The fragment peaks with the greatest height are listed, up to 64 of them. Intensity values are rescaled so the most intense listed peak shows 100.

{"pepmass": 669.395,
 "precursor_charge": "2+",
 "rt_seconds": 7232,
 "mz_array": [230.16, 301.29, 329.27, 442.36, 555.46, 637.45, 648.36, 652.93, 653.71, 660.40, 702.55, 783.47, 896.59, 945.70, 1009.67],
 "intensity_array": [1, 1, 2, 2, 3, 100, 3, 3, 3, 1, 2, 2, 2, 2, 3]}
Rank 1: [+229.1629]-VLIFSQM[+15.9949]VR, probability 45% or [+229.1629]-VLIFTQMTR, probability 45%
Matched peaks, assuming the first: y6 = 783.47, y8 = 1009.67, b1 = 329.27, b2 = 442.36, b3 = 555.46, b4 = 702.55, a1 = 301.29

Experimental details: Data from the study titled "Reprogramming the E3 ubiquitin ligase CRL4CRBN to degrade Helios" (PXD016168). Sample source (organism): Homo sapiens. The sample: run type: fraction series; strain: Jurkat; material: cells; health: T-cell acute lymphoblastic leukemia cell line; time: 4 hours; tmt channels: vehicle (DMSO) x3, ALV1 1 µM, ALV2 1 µM; fraction: 12. Cleavage enzyme: trypsin. Precursors were fragmented using CID; instrument: Orbitrap Fusion Lumos. Fragments were measured at unit resolution, so match them within 0.5 m/z.